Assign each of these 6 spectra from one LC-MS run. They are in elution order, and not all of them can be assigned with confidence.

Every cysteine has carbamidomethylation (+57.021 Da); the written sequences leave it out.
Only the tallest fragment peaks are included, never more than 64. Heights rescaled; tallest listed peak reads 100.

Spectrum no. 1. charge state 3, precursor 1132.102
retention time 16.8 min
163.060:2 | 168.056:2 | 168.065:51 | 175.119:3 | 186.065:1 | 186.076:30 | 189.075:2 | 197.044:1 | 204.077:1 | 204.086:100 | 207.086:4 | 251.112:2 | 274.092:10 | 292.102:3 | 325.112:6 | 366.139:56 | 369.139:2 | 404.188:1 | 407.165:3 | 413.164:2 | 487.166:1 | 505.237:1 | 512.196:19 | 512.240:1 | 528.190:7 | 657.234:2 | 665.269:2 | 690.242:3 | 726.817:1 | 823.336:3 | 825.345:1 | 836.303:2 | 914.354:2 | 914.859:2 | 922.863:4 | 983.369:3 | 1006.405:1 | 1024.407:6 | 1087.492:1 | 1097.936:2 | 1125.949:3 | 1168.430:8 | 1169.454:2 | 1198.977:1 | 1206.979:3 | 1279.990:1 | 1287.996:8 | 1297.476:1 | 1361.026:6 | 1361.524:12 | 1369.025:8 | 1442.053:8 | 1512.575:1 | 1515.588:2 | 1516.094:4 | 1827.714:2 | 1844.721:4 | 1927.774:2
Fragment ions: 168.065 ox HexNAc-2H2O, 175.119 y(1), 186.076 ox HexNAc-H2O, 204.086 ox HexNAc, 366.139 ox HexHexNAc, 404.188 y(3), 505.237 y(4), 512.196 ox HexHexNAcFuc, 528.190 ox Hex2HexNAc, 665.269 y(5), 823.336 y(7), 922.863 Y0^2+, 983.369 y(8), 1024.407 Y1^2+, 1125.949 Y2^2+, 1168.430 y(10), 1198.977 Y2+Fuc^2+, 1206.979 Y3^2+, 1287.996 Y4^2+, 1297.476 y(11), 1369.025 Y5^2+, 1512.575 y(13), 1844.721 Y0
Assignment: FANNTEGQCGTCTNDR plus an N-glycan near 1550 Da; its composition is open - 90%
Measured neutral mass: 3393.284 Da

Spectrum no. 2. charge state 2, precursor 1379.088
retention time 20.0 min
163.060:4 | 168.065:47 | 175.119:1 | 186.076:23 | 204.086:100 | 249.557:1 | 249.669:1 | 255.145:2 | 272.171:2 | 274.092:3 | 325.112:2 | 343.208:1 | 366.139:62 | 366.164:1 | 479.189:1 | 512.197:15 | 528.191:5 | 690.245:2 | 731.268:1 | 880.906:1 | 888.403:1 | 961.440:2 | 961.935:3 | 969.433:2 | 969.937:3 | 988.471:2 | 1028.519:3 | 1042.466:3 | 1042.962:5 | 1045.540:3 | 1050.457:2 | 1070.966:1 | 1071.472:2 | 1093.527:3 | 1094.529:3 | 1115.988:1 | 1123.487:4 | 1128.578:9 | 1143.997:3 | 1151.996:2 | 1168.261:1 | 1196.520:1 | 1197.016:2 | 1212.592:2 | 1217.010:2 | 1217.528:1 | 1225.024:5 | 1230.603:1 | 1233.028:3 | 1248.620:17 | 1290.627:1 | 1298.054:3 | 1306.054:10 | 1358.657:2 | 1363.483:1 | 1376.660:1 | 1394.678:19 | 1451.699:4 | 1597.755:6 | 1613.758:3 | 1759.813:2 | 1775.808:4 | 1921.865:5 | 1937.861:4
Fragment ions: 168.065 ox HexNAc-2H2O, 175.119 y(1), 186.076 ox HexNAc-H2O, 204.086 ox HexNAc, 255.145 y(2)-NH3, 272.171 y(2), 343.208 y(3), 366.139 ox HexHexNAc, 512.197 ox HexHexNAcFuc, 528.191 ox Hex2HexNAc, 888.403 Y4^2+, 969.433 Y5^2+, 969.937 Y5^2+ isotope, 1045.540 Y0, 1248.620 Y1, 1394.678 Y1+Fuc, 1451.699 Y2, 1597.755 Y2+Fuc, 1613.758 Y3, 1775.808 Y4, 1937.861 Y5
Assignment: FLPSNGSAPR carrying about 1712 Da of N-glycan of unsettled composition - 90%
Measured neutral mass: 2756.161 Da

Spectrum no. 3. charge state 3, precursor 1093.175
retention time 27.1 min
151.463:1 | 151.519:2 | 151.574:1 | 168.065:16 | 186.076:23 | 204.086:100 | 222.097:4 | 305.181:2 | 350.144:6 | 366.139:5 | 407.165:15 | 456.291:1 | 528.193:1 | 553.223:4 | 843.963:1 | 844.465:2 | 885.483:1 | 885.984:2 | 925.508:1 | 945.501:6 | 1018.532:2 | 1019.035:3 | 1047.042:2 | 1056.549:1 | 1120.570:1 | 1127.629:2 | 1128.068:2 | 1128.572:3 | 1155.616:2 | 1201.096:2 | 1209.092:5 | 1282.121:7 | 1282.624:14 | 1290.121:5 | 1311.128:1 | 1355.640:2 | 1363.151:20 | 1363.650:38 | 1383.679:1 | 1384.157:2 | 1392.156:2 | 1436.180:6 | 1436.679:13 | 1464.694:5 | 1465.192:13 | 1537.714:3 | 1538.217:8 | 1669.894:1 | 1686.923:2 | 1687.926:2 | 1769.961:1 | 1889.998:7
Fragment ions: 168.065 ox HexNAc-2H2O, 186.076 ox HexNAc-H2O, 204.086 ox HexNAc, 305.181 y(3), 366.139 ox HexHexNAc, 456.291 b(4), 528.193 ox Hex2HexNAc, 843.963 Y0^2+, 844.465 y(8)-NH3, 925.508 b(9), 945.501 Y1^2+, 1018.532 Y1+Fuc^2+, 1019.035 Y1+Fuc^2+ isotope, 1047.042 Y2^2+, 1056.549 b(10), 1127.629 a(11), 1128.068 Y3^2+, 1128.572 Y3^2+ isotope, 1155.616 b(11), 1209.092 Y4^2+, 1290.121 Y5^2+, 1686.923 Y0, 1687.926 Y0 isotope, 1889.998 Y1
Assignment: VTVRPGESVMVNISAK with an N-glycan of about 1591 Da, composition not settled - 90%
Measured neutral mass: 3276.503 Da

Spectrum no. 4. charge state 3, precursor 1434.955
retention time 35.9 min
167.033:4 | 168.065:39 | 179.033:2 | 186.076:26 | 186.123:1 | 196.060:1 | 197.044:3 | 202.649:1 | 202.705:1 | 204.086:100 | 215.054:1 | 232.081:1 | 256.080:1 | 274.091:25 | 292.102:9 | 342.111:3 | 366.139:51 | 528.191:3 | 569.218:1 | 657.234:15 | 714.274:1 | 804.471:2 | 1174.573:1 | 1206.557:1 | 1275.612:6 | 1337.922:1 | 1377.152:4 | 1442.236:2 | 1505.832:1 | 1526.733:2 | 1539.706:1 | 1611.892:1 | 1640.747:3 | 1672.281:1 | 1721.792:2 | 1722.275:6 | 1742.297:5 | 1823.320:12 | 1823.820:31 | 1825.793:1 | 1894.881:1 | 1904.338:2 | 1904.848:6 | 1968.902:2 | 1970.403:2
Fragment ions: none
Assignment: no confident match
Measured neutral mass: 4301.843 Da

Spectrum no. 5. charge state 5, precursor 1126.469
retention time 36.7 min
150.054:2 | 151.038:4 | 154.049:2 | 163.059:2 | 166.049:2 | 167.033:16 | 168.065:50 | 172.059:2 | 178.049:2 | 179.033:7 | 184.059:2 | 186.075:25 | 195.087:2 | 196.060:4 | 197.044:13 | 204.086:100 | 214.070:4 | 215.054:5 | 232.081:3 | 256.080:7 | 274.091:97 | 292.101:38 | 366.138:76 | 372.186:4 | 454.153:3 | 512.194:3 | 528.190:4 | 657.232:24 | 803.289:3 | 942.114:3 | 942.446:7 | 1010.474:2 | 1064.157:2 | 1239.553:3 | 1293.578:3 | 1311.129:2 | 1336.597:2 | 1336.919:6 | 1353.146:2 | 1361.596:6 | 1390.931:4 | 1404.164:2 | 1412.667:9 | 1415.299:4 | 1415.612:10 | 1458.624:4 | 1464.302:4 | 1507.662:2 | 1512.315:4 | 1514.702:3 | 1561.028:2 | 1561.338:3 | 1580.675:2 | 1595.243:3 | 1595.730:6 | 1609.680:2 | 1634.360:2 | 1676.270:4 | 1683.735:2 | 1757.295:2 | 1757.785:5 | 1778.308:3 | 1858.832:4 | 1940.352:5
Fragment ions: none
Assignment: none found
Measured neutral mass: 5627.309 Da

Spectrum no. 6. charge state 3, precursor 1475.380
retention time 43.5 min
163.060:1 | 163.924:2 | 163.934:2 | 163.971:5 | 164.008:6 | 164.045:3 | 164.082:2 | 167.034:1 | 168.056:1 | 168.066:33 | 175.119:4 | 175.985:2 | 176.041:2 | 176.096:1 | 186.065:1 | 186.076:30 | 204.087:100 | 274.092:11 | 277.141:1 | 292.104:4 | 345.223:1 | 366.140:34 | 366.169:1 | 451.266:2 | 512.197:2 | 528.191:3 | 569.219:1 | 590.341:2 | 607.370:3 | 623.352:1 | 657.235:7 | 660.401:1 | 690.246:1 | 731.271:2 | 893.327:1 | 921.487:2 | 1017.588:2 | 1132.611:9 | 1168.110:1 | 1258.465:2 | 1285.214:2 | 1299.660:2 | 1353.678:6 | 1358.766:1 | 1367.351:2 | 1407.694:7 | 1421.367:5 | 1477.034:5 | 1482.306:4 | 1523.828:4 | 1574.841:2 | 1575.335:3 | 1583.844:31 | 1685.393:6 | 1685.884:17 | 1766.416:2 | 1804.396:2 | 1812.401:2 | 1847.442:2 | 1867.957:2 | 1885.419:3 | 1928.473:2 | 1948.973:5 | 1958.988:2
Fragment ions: 168.066 ox HexNAc-2H2O, 175.119 y(1), 186.076 ox HexNAc-H2O, 204.087 ox HexNAc, 345.223 y(3), 366.140 ox HexHexNAc, 451.266 b(4), 528.191 ox Hex2HexNAc, 590.341 b(5)-NH3, 607.370 b(5), 623.352 b(11)^2+, 660.401 y(6), 921.487 y(8), 1017.588 b(9), 1132.611 b(10), 1358.766 b(12), 1482.306 Y0^2+, 1583.844 Y1^2+, 1685.393 Y2^2+, 1685.884 Y2^2+ isotope, 1766.416 Y3^2+, 1847.442 Y4^2+, 1928.473 Y5^2+
Assignment: LSLHRPALEDLLLGSEANLTCTLTGLR carrying about 1461 Da of N-glycan of unsettled composition - 90%
Measured neutral mass: 4423.118 Da

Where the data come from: The proteins were cleaved with trypsin. For these spectra the fragmentation method was HCD.